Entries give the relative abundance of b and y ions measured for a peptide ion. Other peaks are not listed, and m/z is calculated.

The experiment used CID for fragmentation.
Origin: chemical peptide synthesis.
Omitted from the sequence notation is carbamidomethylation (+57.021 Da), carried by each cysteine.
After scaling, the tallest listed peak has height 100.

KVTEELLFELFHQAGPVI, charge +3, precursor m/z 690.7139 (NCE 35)
328.223 5 y_3
329.218 1 b_3
385.245 7 y_4
456.282 1 y_5
458.261 1 b_4
545.295 2 b_9^2
555.801 2 y_10^2
601.837 6 b_10^2
629.335 2 y_11^2
675.371 3 b_11^2
721.399 2 y_7
743.901 3 b_12^2
807.930 6 b_13^2
813.472 2 b_7
843.448 60 b_14^2
868.468 3 y_8
871.959 100 b_15^2
920.486 5 b_16^2
921.985 2 y_16^2
970.020 83 b_17^2
971.520 24 y_17^2
1089.583 1 b_9

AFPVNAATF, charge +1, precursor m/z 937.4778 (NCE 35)
523.251 6 y_5
529.277 6 b_5
600.314 24 b_6
671.351 40 b_7
719.372 100 y_7
772.399 43 b_8

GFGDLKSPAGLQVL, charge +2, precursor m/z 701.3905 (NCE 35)
231.170 3 y_2
353.182 1 b_7^2
359.229 6 y_3
377.146 4 b_4
472.313 3 y_4
490.230 16 b_5
513.321 2 y_10^2
522.280 10 b_11^2
529.334 2 y_5
570.835 3 y_11^2
586.309 59 b_12^2
599.346 3 y_12^2
600.372 4 y_6
618.325 21 b_6
635.843 100 b_13^2
705.357 4 b_7
784.456 16 y_8
873.446 11 b_9
912.551 14 y_9
930.468 5 b_10
1025.635 7 y_10
1043.552 29 b_11
1171.611 16 b_12
1197.684 1 y_12

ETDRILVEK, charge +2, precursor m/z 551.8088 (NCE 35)
276.155 29 y_2
375.224 26 y_3
379.250 29 y_6^2
436.764 3 y_7^2
478.756 6 b_8^2
487.287 51 y_8^2
488.308 11 y_4
502.226 9 b_4
601.392 6 y_5
615.310 9 b_5
728.394 43 b_6
757.493 11 y_6
827.462 100 b_7
872.520 6 y_7
956.505 80 b_8

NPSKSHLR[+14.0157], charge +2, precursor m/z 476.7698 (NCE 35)
189.135 18 y_1
212.103 15 b_2
263.658 9 y_4^2
299.135 7 b_3
302.219 13 y_2
327.706 6 y_5^2
371.222 61 y_6^2
382.706 3 b_7^2
419.748 100 y_7^2
427.230 14 b_4
439.278 23 y_3
514.262 4 b_5
526.310 86 y_4
651.321 4 b_6
654.405 43 y_5
741.437 20 y_6
764.405 12 b_7
838.489 1 y_7